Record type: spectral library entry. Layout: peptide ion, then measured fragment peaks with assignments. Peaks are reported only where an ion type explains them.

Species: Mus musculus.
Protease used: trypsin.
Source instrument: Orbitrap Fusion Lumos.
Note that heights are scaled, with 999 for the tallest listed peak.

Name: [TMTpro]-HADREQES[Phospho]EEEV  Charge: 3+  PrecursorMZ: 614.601
m/z 110.071: 323 imm H
m/z 118.086: 243 y1
m/z 229.118: 287 y2-H2O
m/z 305.214: 247 cleaved tag
m/z 521.273: 194 b6++
m/z 585.794: 242 b7++
m/z 620.305: 488 b8-H3PO4++
m/z 813.868: 348 b11-H3PO4++
m/z 1368.643: 999 b9-H3PO4
m/z 1497.687: 917 b10-H3PO4
Confidence in the match: 99%

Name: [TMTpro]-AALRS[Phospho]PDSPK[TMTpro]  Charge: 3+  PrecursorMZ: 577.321
m/z 305.214: 324 cleaved tag
m/z 358.740: 272 b4++
m/z 442.239: 316 b5++
m/z 447.288: 228 b2
m/z 451.319: 567 y1
m/z 499.290: 407 b7-H3PO4++
m/z 548.279: 356 b7++
m/z 548.372: 634 y2
m/z 635.404: 596 y3
m/z 785.494: 999 b5-H3PO4
m/z 847.483: 359 y5
Confidence in the match: 99%

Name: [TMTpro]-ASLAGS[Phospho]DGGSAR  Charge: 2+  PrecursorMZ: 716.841
m/z 175.119: 83 y1
m/z 305.214: 56 cleaved tag
m/z 348.256: 32 a1
m/z 376.251: 92 b1
m/z 447.231: 414 y5
m/z 463.283: 59 b2
m/z 548.372: 75 a3
m/z 562.257: 51 y6
m/z 576.367: 49 b3
m/z 647.404: 73 b4
m/z 667.852: 999 parent-H3PO4++
m/z 688.300: 35 y8-H3PO4
m/z 759.337: 43 y9-H3PO4
m/z 872.421: 22 y10-H3PO4
m/z 888.473: 97 b7-H3PO4
m/z 959.453: 58 y11-H3PO4
Confidence in the match: 99%

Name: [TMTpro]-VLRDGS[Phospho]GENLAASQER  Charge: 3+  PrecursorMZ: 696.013
m/z 175.119: 999 y1
m/z 305.214: 324 cleaved tag
m/z 394.751: 453 b4++
m/z 404.283: 279 b1
m/z 519.251: 294 y4
m/z 590.289: 490 y5
m/z 661.326: 956 y6
m/z 664.368: 389 b10-H3PO4++
m/z 699.887: 587 b11-H3PO4++
m/z 774.410: 353 y7
m/z 914.537: 736 b6-H3PO4
m/z 1074.516: 564 y10
m/z 1200.559: 690 y12-H3PO4
m/z 1214.643: 542 b9-H3PO4
m/z 1315.583: 274 y13-H3PO4
m/z 1469.802: 285 b12-H3PO4
Confidence in the match: 99%

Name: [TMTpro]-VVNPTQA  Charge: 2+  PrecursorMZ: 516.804
m/z 171.113: 107 internal PT-CO
m/z 181.097: 125 internal PT-H2O
m/z 199.107: 38 internal PT
m/z 200.103: 219 y2-H2O
m/z 201.087: 178 y2-NH3
m/z 214.118: 27 internal VN
m/z 218.113: 75 y2
m/z 305.214: 97 cleaved tag
m/z 309.155: 47 internal PTQ-H2O
m/z 327.166: 37 internal PTQ
m/z 376.287: 113 a1
m/z 404.282: 446 b1
m/z 475.355: 26 a2
m/z 503.350: 438 b2
m/z 589.398: 86 a3
m/z 617.393: 999 b3
m/z 714.445: 34 b4
m/z 797.481: 83 b5-H2O
m/z 815.492: 64 b5
Confidence in the match: 98%